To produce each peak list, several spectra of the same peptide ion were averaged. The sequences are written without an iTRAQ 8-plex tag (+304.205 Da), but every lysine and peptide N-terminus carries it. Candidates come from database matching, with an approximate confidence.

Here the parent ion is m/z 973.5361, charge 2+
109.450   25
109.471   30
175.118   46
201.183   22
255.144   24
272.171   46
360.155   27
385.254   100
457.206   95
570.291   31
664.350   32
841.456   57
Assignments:
175.118: y1
272.171: y2
385.254: y3
841.456: y7
664.350: b4
255.144: y2-NH3
360.155: int PFD
457.206: int PPFD
570.291: int PPFDI
Possible sequences:
* TSGNLSQIPPFDIPR, very likely
Bonds covered: 5 of 14; Protein match: Plastid-lipid-associated protein 6, chloroplastic (PAP6, Q9LW57); Residues: 229-243; Organism: Arabidopsis thaliana; Residues the ladder does not order: T1-N4, L5-I8, P9-D12

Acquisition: Organism: Arabidopsis thaliana. How were the ions fragmented? By HCD.